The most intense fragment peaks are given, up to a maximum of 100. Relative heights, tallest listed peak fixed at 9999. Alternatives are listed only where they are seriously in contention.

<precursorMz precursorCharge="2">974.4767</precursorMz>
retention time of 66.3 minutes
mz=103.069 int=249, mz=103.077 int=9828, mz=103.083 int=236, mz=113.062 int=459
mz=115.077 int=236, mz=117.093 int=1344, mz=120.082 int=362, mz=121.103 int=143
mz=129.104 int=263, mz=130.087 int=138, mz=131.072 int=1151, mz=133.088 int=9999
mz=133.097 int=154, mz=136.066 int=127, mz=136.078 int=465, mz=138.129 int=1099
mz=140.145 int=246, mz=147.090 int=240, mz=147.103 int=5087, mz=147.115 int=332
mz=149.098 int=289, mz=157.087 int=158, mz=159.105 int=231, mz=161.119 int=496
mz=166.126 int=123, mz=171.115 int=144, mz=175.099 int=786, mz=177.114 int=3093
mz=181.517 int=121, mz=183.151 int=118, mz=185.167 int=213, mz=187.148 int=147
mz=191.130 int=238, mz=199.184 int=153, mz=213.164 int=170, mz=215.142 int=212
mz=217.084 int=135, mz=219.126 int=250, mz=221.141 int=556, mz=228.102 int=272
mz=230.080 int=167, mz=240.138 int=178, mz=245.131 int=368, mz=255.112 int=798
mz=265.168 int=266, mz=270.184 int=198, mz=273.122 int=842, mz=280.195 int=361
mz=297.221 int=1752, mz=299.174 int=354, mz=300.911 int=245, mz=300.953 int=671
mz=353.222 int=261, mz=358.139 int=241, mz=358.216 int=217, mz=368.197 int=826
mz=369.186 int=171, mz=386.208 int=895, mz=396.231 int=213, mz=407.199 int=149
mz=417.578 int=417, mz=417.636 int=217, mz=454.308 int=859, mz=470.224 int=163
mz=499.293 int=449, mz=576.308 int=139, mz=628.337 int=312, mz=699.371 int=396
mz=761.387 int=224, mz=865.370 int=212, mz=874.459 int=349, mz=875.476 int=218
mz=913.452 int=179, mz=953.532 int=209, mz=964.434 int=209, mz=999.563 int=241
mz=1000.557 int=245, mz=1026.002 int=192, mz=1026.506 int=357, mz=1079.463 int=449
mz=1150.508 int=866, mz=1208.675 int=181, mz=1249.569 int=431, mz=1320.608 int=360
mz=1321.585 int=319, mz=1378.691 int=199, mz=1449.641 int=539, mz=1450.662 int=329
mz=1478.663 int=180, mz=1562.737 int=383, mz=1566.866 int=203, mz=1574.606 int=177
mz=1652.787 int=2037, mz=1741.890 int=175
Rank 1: [Carbamidomethyl]-NTLIEAVADVDDDLMEK
Estimated confidence: 35%
Measured neutral mass: 1946.939 Da
Assignments: b3 = 386.21, y10 = 1150.51, b2 = 273.12, b3-H2O = 368.20, b2-H2O = 255.11, y13 = 1449.64, b4 = 499.29, y9 = 1079.46, y11 = 1249.57, b6 = 699.37, y14 = 1562.74, a2 = 245.13, y12 = 1320.61, y1 = 147.12, b5 = 628.34, y1-H2O = 129.10, a3 = 358.22, y7 = 865.37, y8 = 964.43, b3-NH3 = 369.19, y3 = 407.20, y1-NH3 = 130.09

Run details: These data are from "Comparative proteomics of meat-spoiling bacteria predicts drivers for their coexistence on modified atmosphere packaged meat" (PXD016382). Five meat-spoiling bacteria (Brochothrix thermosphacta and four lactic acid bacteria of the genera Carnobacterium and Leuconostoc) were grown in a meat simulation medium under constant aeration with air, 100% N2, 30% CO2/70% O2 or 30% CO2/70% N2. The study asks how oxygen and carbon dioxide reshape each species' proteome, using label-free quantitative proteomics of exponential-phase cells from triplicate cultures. Conditions of this sample: material: bacterial cells; medium: meat simulation medium; time: exponential growth phase. Digestion protease: trypsin. Precursors were fragmented using HCD; instrument: Q Exactive HF-X.